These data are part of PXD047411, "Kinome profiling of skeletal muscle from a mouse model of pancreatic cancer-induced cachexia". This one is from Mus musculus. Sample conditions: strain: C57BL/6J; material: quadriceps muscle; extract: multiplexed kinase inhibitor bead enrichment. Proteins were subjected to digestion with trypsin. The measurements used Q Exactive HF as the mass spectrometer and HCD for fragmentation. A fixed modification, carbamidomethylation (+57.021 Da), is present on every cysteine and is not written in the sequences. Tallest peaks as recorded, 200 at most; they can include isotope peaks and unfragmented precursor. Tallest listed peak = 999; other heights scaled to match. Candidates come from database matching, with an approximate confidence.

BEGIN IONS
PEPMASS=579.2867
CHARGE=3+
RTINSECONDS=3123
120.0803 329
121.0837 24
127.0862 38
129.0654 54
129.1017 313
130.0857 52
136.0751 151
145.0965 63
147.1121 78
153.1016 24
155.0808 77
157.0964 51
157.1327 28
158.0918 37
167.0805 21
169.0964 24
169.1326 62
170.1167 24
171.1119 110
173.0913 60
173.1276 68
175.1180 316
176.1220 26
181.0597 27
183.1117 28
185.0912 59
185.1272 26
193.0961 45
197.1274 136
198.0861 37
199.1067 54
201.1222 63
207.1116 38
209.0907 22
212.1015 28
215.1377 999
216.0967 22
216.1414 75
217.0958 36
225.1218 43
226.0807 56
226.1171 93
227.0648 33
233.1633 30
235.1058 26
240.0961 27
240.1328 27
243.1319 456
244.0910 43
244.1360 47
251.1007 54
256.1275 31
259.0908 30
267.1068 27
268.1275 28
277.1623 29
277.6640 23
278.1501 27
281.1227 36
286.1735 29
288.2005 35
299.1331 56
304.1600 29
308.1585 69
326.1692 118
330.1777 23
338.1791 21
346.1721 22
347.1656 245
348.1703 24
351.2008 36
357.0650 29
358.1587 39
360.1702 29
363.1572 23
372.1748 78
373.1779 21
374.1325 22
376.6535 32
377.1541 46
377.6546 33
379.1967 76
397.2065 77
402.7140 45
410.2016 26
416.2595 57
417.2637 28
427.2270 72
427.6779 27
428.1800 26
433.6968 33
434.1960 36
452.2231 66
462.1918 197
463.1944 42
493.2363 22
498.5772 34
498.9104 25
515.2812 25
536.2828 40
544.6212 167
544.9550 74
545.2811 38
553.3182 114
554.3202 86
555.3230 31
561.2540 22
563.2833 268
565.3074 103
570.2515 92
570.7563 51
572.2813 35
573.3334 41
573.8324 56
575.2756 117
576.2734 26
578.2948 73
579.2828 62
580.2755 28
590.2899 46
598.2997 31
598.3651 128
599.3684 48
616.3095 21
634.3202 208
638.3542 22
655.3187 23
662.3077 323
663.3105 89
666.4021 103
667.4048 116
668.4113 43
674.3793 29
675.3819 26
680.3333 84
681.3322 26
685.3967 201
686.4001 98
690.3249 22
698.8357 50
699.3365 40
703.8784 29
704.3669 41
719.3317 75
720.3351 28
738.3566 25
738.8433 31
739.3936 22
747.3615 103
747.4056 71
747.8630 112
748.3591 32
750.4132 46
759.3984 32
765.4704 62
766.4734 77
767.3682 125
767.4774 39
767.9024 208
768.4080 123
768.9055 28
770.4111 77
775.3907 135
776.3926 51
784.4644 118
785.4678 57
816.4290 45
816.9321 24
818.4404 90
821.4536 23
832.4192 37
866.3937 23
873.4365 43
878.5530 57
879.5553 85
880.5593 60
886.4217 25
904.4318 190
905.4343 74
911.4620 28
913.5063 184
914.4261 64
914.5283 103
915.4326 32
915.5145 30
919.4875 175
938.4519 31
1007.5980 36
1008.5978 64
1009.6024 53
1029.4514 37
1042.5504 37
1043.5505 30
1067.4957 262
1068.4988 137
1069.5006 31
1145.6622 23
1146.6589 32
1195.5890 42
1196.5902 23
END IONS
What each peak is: y1 (175.1180) | y3 (347.1656) | y4 (462.1918) | y5 (575.2756) | y6 (662.3077) | y7 (775.3907) | y8 (904.4318) | y9 (1067.4957) | y10 (1195.5890) | y10^2+ (598.2997) | y11^2+ (655.3187) | y12^2+ (698.8357) | y13^2+ (747.3615) | y13^3+ (498.5772) | b2 (243.1319) | b7 (832.4192) | y1-NH3 (158.0918) | y7-H2O^2+ (379.1967) | y8-H2O (886.4217) | y12-NH3^2+ (690.3249) | y13-H2O^2+ (738.3566) | y13-NH3^2+ (738.8433) | b2-H2O (225.1218) | b10-H2O^2+ (572.2813) | a2 (215.1377) | parent^3+ (579.2828) | int. PSN-H2O (281.1227) | int. PSN (299.1331) | int. SNK (330.1777) | int. PSNK (427.2270) | int. SNKY (493.2363) | int. PSNKY (590.2899) | int. PSNKYE (719.3317) | immonium Y (136.0751) | y1 13C (176.1220) | a2 13C (216.1414) | b2 13C (244.1360) | y3 13C (348.1703) | y4 13C (463.1944) | y13^3+ 13C (498.9104) | y5 13C (576.2734) | y6 13C (663.3105) | y12^2+ 13C (699.3365) | int. PSNKYE 13C (720.3351) | y13^2+ 13C (747.8630) | y13^2+ 13C2 (748.3591) | y7 13C (776.3926) | y8 13C (905.4343) | y9 13C (1068.4988) | y9 13C2 (1069.5006) | y10 13C (1196.5902)
First choice: LEPSNKYEISIDGDR
Est. probability: 99%
Close rivals: nothing close
Mods: none | Molecular formula: C74H118N20O28 | Calculated mass: 1734.8424 Da | Error: -2.4 ppm | Bonds covered: 12 of 14 | Source protein: Titin (Ttn, A2ASS6) | Residues: 9585-9599 | Taxon: Mus musculus | Residues whose order the peaks leave open: L1-E2, G13-D14